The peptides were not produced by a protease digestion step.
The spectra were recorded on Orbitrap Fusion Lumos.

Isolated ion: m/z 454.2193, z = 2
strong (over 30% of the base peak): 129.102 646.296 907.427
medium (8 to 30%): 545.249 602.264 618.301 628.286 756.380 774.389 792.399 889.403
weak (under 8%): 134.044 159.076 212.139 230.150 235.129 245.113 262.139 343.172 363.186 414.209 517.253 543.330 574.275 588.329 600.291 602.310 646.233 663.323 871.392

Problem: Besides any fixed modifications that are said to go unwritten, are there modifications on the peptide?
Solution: No, there is none to report.

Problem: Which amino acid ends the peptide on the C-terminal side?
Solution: Aspartate (D).

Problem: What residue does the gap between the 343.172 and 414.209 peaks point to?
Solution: The two peaks differ by 71.037; this matches alanine (A), residue mass 71.037.

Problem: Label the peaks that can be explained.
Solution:
- 134.044: y1 +D
- 262.139: y2 +K
- 363.186: y3 +T
- 343.172: b3 +GER
- 414.209: b4 +A
- 545.249: b5 +M
- 646.296: b6 +T
- 774.389: b7 +K
- 245.113: y2-NH3
- 628.286: b6-H2O
- 756.380: b7-H2O
- 159.076: a2
- 517.253: a5
- 618.301: a6
- 907.427: parent

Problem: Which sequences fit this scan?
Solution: GERAMTKD
How sure: 99%

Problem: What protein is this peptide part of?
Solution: Heat shock-related 70 kDa protein 2 (HSPA2, P54652), residues 448 to 455 (other genes whose proteins hold it: 4).

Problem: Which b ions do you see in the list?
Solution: b3, b4, b5, b6 and b7.